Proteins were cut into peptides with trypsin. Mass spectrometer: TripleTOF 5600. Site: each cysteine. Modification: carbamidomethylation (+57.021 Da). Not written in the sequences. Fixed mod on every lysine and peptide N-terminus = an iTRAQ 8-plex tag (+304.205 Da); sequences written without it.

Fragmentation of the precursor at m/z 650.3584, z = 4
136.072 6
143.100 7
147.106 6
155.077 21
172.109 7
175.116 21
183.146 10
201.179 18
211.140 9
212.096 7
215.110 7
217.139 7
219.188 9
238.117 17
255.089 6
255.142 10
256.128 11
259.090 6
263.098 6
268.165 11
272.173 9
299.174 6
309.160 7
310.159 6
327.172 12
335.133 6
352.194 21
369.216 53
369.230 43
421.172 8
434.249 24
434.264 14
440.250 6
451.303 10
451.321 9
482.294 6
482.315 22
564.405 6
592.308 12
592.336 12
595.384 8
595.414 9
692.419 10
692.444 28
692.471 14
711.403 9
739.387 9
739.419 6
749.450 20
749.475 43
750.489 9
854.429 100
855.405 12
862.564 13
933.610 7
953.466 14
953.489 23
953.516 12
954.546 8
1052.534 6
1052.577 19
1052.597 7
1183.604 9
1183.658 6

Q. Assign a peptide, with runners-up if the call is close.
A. ETGFDVVMINPGTALGPLIPPR (prob. 99%)

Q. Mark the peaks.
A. [(175.116, "y(1)"), (272.173, "y(2)"), (369.230, "y(3)"), (482.315, "y(4)"), (595.384, "y(5)"), (692.444, "y(6)"), (749.475, "y(7)"), (862.564, "y(8)"), (933.610, "y(9)"), (434.249, "b(1)"), (592.336, "b(3)"), (739.387, "b(4)"), (854.429, "b(5)"), (953.489, "b(6)"), (1052.577, "b(7)"), (1183.604, "b(8)"), (255.142, "y(2)-NH3"), (352.194, "y(3)-NH3"), (711.403, "a(4)"), (268.165, "int. LGP"), (421.172, "int. TGFD"), (440.250, "int. PGTAL")]

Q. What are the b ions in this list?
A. b1, b3, b4, b5, b6, b7 and b8.

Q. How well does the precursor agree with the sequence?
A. Referenced to the computed m/z of 650.3621, the error is -5.7 ppm.

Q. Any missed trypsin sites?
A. No missed sites.

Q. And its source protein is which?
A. NAD-dependent epimerase/dehydratase domain-containing protein (Ahy_A01g004331, A0A445EVS5), residues 176 to 197 (other genes whose proteins hold it: 1).